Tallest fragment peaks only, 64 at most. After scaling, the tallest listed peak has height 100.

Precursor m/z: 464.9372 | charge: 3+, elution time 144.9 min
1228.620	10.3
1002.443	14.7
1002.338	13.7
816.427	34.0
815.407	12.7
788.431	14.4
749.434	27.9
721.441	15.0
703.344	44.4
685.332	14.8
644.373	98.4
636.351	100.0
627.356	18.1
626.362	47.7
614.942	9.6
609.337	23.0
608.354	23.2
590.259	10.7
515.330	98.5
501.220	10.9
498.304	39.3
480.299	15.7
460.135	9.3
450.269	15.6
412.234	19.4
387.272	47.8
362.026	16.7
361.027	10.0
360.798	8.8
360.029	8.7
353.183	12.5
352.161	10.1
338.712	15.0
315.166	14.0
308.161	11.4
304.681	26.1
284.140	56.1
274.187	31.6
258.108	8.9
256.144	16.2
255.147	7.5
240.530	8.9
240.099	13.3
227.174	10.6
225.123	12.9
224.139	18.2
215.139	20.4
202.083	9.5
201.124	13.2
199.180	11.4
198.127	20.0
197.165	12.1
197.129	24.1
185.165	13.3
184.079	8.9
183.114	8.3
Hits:
1. [Glu->pyro-Glu]-EIKPWIEQLVR (confidence 0.40)
Peak identities: 197.13 (a2); 225.12 (b2); 240.10 (internal EQ-H2O); 256.14 (internal PW-CO); 258.11 (internal EQ); 274.19 (y2); 284.14 (internal PW); 387.27 (y3); 412.23 (internal KPW); 450.27 (b4); 498.30 (y4-NH3); 515.33 (y4); 608.35 (a5); 626.36 (y5-H2O); 636.35 (b5); 644.37 (y5); 721.44 (a6); 749.43 (b6)

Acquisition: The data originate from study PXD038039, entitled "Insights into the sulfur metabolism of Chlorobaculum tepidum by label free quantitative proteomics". This sample is of Chlorobaculum tepidum TLS origin. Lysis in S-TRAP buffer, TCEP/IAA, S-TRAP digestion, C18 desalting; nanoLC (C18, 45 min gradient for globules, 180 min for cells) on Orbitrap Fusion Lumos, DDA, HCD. Experimental condition: material: whole cell lysate; time: 40 hours post incubation. The protease here was trypsin. The spectra were recorded with HCD fragmentation.